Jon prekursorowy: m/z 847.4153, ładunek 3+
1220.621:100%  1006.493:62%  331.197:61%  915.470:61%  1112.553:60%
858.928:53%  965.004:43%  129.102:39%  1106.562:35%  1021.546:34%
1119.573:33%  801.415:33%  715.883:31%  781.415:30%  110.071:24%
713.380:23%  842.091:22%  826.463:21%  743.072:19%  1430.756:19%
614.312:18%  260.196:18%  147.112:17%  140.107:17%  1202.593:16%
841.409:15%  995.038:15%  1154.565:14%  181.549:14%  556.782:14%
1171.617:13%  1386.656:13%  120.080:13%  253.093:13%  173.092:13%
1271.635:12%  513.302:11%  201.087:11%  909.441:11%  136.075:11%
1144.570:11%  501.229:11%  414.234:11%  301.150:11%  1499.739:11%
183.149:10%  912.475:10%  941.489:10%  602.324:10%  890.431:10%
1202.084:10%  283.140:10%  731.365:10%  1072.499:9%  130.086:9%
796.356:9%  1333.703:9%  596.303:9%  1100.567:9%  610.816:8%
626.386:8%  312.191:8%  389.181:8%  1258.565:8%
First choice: HNGTGGK(cam)SIYGEKFEDENFILK
Confidence: 30%
Fragment annotation: 129.102: y1-H2O; 110.071: imm. H; 260.196: y2; 147.112: y1; 1202.593: y21++ iso1; 841.409: precursor-H2O+++; 1154.565: y9; 1386.656: b13; 120.080: imm. F; 909.441: b9; 136.075: imm. Y; 1202.084: y21++; 1072.499: b10; 130.086: y1-NH3; 796.356: b8; 1258.565: b12

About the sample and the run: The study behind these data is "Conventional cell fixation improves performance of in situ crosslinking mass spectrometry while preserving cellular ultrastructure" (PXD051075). Organisms in this study: Escherichia coli and Homo sapiens. Recorded for this sample: strain: A549; material: cells; treatment: 4% formaldehyde fixation; dose: 1 mM labeling reagent; time: 30 min labeling; medium: Ham's F-12K with 10% FBS. Protein cleavage by trypsin. Mass spectrometer: Orbitrap Eclipse. Fragmentation method: HCD.